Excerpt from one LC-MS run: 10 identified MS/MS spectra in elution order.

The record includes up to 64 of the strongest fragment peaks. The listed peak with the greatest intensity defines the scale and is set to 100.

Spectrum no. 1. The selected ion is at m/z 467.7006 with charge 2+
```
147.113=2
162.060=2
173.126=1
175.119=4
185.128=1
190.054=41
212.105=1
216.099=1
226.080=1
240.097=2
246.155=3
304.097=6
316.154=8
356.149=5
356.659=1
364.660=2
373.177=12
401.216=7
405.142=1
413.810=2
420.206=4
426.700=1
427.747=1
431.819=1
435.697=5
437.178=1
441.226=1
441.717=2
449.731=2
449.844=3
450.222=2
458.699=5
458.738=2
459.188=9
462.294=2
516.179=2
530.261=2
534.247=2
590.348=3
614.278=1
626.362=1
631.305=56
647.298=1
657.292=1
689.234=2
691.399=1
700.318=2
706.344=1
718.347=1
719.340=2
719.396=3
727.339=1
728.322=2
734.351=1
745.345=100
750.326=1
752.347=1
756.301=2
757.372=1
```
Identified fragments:
a1 162.060
y1 175.119
b1 190.054
NP internal 212.105
b2-CH4SO 240.097
y2 246.155
b2 304.097
y5++ 316.154
y6-NH3++ 364.660
y6++ 373.177
y3 420.206
precursor-CH4SO++ 435.697
precursor-H2O++ 458.699
precursor-NH3++ 459.188
y4 534.247
y5-NH3 614.278
y5 631.305
b5 689.234
y6-NH3 728.322
y6 745.345
Rank 1: [+42.0106]-M[+15.9949]NPNC[+71.0371]AR (90%)

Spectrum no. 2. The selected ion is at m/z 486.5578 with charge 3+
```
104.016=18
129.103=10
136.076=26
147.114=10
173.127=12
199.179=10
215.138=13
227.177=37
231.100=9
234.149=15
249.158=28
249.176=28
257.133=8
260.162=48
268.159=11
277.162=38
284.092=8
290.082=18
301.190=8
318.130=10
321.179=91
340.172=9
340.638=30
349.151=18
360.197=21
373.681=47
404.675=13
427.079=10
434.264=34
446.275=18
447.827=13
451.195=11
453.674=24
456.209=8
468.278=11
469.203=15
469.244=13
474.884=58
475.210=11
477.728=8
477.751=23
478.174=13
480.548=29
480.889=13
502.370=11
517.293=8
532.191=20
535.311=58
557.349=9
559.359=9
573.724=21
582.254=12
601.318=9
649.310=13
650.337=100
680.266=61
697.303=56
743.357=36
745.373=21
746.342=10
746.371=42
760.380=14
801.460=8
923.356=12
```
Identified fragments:
y1-H2O 129.103
immonium Y 136.076
y1 147.114
y2 234.149
a2 249.158
y5++ 268.159
y3 321.179
y4 434.264
b3 451.195
precursor-H2O+++ 480.548
precursor-NH3+++ 480.889
y5-H2O 517.293
y5 535.311
y10-H2O++ 582.254
y6 650.337
b5 680.266
y7-H2O 760.380
b7 923.356
Rank 1: YIC[+71.0371]DNQDTISSK (90%)

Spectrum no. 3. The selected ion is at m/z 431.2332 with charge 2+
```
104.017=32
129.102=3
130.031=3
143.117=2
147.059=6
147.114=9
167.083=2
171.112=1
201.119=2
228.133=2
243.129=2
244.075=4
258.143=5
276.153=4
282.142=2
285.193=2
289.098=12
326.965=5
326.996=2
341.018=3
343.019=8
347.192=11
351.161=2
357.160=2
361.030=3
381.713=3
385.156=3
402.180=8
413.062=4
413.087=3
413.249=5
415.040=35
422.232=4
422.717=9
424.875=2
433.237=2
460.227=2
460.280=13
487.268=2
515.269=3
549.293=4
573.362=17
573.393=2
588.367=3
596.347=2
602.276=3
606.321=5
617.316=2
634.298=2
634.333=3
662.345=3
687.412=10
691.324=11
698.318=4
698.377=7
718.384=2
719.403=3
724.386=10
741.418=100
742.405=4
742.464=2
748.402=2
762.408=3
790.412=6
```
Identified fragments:
y1-H2O 129.102
a1 147.059
y1 147.114
y2-H2O 258.143
y2 276.153
b2 289.098
y3 347.192
b3-NH3 385.156
b3 402.180
precursor-NH3++ 422.717
y4 460.280
a4 487.268
b4 515.269
y5 573.362
y6 687.412
b6-NH3 698.318
Rank 1: C[+71.0371]NLLAEK (90%)

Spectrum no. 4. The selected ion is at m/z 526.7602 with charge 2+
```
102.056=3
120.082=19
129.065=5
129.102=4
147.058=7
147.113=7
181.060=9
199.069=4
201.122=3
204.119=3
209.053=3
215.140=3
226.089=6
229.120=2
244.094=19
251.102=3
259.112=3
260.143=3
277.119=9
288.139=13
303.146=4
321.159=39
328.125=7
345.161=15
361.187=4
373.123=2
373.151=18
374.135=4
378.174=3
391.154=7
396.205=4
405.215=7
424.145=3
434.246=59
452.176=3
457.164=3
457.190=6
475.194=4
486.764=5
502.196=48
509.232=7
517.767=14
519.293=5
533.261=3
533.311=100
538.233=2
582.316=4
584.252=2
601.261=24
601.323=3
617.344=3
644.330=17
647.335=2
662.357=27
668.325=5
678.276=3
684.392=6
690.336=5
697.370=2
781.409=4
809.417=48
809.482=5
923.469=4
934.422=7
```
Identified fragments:
a1 102.056
immonium F 120.082
y1-H2O 129.102
y1 147.113
EV-CO internal 201.122
EV internal 229.120
b2 244.094
LC[+71.0371]-CO internal 260.143
FE internal 277.119
LC[+71.0371] internal 288.139
y2 321.159
b3-H2O 373.151
b3-NH3 374.135
b3 391.154
y6-H2O++ 396.205
y6++ 405.215
y3 434.246
b4-H2O 502.196
y4 533.311
b5-H2O 601.261
y5 662.357
y6 809.417
y7 923.469
Rank 1: ENFEVLC[+71.0371]K (90%)

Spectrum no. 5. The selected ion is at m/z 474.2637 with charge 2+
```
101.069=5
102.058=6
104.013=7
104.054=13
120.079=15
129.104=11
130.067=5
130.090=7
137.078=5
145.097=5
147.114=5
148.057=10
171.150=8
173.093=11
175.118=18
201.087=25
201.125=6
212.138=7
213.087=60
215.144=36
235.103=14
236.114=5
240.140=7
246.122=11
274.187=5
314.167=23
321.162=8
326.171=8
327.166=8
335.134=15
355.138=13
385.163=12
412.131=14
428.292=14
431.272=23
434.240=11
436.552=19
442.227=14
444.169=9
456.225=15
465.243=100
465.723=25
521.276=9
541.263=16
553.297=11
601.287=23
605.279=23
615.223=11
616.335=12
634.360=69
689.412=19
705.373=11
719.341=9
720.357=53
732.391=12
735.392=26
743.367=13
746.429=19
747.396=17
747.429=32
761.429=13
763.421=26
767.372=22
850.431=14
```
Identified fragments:
y1-H2O 129.104
y1 147.114
a2 173.093
b2 201.087
b3 314.167
y2 321.162
y3 434.240
y4 521.276
y5 634.360
y6 747.429
Rank 1: AEIISLC[+71.0371]K (85%)

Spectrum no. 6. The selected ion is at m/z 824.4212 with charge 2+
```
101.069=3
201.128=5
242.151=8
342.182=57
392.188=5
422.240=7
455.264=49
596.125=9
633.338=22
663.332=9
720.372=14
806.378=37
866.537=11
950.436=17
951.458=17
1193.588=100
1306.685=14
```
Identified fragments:
QI internal 242.151
b3 342.182
b4 455.264
y5 633.338
y6 720.372
y11 1193.588
y12 1306.685
Rank 1: VNQIGSVTESLQAC[+71.0371]K (90%)

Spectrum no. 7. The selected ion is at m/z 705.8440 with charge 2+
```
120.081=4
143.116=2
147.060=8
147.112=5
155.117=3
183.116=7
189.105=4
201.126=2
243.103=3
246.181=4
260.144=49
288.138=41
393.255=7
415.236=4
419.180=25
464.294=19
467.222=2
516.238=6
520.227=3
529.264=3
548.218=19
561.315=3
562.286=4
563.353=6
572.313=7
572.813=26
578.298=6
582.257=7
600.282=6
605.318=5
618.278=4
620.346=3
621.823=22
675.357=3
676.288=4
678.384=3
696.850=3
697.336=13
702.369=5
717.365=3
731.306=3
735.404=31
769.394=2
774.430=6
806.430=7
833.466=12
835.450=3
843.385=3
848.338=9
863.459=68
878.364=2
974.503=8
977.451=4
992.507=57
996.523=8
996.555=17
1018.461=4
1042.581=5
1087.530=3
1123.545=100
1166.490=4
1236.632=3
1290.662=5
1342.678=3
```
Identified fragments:
immonium F 120.081
a1 147.060
y1 147.112
y2 246.181
a2 260.144
b2 288.138
y3 393.255
b3 419.180
y4 464.294
a4 520.227
b4 548.218
y11++ 562.286
y5 563.353
b6 676.288
y6 678.384
precursor-H2O++ 696.850
precursor-NH3++ 697.336
y7 735.404
y8 806.430
b8 848.338
y9 863.459
y10-H2O 974.503
y10 992.507
y11 1123.545
y12 1236.632
Rank 1: C[+71.0371]LMEGAGDVAFVK (90%)

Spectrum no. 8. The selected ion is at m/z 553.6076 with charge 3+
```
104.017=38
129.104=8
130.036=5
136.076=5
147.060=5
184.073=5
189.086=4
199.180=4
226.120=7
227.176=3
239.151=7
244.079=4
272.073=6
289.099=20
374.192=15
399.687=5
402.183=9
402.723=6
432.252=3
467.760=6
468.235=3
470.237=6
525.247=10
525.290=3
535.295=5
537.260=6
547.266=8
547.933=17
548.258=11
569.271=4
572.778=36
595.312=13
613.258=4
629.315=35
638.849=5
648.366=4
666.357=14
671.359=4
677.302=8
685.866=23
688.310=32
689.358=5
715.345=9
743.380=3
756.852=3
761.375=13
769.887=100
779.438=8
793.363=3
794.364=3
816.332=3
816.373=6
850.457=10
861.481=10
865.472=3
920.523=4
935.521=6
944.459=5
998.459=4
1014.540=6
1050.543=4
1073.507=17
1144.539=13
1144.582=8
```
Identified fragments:
y1-H2O 129.104
immonium Y 136.076
a1 147.060
LL-CO internal 199.180
LL internal 227.176
b2-NH3 272.073
b2 289.099
a3 374.192
b3 402.183
y3 468.235
y4 525.247
y8++ 537.260
precursor-NH3+++ 547.933
b5-NH3 569.271
y9++ 572.778
y10++ 629.315
y11++ 685.866
y5 688.310
b6 715.345
b12++ 756.852
y6 816.373
y7 944.459
y8 1073.507
y9 1144.539
Rank 1: C[+71.0371]NLLAEKQYGFC[+71.0371]K (90%)

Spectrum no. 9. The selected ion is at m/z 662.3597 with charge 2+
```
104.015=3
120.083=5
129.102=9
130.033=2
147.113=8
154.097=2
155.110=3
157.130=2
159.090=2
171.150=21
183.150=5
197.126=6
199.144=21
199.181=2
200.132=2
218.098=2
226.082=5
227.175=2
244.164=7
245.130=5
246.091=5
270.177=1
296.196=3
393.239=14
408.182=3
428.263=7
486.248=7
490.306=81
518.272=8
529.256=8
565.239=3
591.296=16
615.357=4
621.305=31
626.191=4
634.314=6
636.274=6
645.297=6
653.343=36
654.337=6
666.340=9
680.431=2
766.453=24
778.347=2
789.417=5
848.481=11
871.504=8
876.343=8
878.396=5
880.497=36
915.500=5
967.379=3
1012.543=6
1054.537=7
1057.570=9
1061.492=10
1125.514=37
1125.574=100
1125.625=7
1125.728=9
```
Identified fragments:
immonium F 120.083
y1-H2O 129.102
y1 147.113
a2 171.150
b2 199.144
AC[+71.0371]-CO internal 218.098
PF internal 245.130
AC[+71.0371] internal 246.091
b3 270.177
y4 490.306
precursor-H2O++ 653.343
b6-NH3 654.337
y6 766.453
y7 880.497
y8 1054.537
b9-NH3 1061.492
y9 1125.574
Rank 1: VVAC[+71.0371]NLYPFVK (90%)

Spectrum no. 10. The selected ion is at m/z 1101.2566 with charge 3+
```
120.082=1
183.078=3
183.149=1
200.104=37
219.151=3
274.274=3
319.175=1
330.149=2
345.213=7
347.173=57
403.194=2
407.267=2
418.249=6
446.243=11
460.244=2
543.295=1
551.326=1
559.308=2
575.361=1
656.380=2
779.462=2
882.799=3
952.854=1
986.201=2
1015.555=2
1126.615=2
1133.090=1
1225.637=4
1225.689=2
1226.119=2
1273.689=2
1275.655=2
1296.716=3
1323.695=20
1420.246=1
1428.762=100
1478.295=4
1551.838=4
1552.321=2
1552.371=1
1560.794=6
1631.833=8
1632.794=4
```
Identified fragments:
immonium F 120.082
b2-NH3 183.078
b2 200.104
a3 319.175
b3-NH3 330.149
y3 345.213
b3 347.173
VPLP internal 407.267
a4 418.249
b4 446.243
y4 460.244
b5 543.295
y5 559.308
b6 656.380
y23++ 1225.637
y11 1273.689
y25++ 1323.695
y27-NH3++ 1420.246
y27++ 1428.762
y28++ 1478.295
y29++ 1551.838
y14 1560.794
y15 1631.833
Rank 1: AQFVPLPVSVSVEFAVAATDC[+71.0371]IAKEVVDPTK (90%)

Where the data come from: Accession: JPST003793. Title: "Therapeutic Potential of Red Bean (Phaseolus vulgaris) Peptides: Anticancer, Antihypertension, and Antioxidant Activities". In terms of species, the sample is from Homo sapiens. Sample conditions: material: cells; treatment: RB-8 peptide (LIIPATSTKFL); dose: 490.625 µg/mL; time: 24 h; medium: DMEM with 10% fetal bovine serum; method: nanoLC-Q-TOF shotgun proteomics. enzyme=trypsin.